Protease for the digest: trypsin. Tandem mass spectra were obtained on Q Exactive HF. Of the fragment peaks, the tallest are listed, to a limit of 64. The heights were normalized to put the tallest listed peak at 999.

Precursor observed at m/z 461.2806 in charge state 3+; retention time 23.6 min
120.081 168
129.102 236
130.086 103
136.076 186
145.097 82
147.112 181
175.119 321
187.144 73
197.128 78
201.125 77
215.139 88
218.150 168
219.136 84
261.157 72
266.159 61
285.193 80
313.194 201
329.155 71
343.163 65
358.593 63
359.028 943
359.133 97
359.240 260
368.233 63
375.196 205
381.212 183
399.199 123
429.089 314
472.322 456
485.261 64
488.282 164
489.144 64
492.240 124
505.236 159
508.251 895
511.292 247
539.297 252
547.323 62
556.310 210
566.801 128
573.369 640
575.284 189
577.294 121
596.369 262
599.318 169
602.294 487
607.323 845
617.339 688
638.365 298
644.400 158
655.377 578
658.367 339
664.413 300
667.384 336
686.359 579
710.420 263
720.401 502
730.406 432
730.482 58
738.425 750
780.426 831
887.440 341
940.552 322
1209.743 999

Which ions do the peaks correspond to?
1209.743 (y12), 738.425 (b8), 573.369 (y5), 720.401 (b8-H2O), 472.322 (y4), 667.384 (b7), 940.552 (y10), 175.119 (y1), 596.369 (y12-H2O++), 359.240 (y3), 644.400 (y6), 145.097 (a2)

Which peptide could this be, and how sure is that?
TALRAPGAATLIAR
Reliability: near certain, 99%

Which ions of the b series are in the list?
b7 and b8.